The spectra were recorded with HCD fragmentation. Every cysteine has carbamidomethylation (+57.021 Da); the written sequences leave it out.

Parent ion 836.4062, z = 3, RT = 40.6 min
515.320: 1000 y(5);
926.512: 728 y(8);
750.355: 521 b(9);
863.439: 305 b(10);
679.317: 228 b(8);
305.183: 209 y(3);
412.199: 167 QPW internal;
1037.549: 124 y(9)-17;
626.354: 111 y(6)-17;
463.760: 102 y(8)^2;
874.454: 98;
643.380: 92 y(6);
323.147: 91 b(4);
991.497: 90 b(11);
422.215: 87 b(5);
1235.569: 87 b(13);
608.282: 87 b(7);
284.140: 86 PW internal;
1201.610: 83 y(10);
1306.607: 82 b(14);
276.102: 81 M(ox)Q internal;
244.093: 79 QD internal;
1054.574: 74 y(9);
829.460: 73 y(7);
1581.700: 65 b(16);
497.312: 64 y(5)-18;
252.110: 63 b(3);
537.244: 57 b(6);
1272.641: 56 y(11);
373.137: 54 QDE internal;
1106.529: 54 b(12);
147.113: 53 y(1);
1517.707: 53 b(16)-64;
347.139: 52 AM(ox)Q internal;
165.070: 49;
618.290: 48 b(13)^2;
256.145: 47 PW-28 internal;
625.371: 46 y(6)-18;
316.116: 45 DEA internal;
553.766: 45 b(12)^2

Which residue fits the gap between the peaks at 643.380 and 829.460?
The gap is 186.080, which matches tryptophan (W), residue mass 186.079.

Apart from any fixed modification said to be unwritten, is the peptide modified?
Yep: oxidation on M15.

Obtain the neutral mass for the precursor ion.
In daltons, 2506.197, from (m/z − 1.00728) × 3.

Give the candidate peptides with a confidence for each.
1) GGHAVDAAAIQDEAM(ox)QPWQPLGTK, 99%